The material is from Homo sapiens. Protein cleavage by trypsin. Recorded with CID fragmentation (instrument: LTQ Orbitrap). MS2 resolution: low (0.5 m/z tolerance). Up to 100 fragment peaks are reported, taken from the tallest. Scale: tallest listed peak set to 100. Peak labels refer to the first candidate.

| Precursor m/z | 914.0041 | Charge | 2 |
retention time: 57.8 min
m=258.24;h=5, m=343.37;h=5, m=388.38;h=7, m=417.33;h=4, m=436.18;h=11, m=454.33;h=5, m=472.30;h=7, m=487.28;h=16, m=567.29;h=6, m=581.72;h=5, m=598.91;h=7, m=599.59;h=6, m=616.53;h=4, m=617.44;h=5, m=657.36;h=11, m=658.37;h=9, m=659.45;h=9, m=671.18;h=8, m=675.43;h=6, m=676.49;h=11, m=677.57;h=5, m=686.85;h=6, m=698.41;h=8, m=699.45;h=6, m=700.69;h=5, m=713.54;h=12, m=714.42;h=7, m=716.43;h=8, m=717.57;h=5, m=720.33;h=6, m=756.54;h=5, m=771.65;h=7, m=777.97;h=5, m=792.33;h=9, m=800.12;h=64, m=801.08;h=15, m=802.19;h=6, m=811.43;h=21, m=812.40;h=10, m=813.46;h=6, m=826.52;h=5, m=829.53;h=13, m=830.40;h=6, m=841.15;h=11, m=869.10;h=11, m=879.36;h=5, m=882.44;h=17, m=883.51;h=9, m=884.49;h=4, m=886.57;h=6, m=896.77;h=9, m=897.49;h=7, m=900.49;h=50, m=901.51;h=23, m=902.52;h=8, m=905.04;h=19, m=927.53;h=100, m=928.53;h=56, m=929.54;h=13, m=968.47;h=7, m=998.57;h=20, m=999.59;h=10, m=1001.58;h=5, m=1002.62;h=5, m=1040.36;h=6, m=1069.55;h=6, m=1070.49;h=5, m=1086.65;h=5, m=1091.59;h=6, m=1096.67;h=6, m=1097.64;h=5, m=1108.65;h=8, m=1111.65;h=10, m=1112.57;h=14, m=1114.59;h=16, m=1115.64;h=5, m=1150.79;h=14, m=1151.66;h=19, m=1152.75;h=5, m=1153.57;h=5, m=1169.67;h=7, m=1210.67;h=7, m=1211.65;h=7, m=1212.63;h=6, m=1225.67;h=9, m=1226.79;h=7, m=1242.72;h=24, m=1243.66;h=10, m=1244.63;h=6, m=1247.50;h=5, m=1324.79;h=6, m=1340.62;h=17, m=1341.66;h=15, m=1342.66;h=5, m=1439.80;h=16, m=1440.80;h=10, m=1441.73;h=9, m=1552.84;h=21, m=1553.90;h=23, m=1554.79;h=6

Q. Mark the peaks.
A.
ion	m/z
y3	388.38
y4	487.28
y6	713.54
y7	826.52
y10	1242.72
y14^2+	800.12
b9	1001.58
b10	1114.59
b11	1211.65
b12	1340.62
b13	1439.80
b14	1552.84
b15^2+	841.15
y10-17	1225.67
b6-18	567.29
b10-18	1096.67
a10	1086.65
prec-18^2+	905.04
y6 iso1	714.42
b10 iso1	1115.64
b11 iso1	1212.63
y10-17 iso1	1226.79
y10 iso1	1243.66
b12 iso1	1341.66
b13 iso1	1440.80
b14 iso1	1553.90

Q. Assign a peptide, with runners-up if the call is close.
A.
1. LDGGIEPYRLPEVIQK | very strong, 99%

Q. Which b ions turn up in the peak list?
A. b9, b10, b11, b12, b13, b14 and b15.

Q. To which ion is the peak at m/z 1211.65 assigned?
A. m/z 1211.65 is identified as b11, representing the first 11 residues (LDGGIEPYRLP), charge 1+.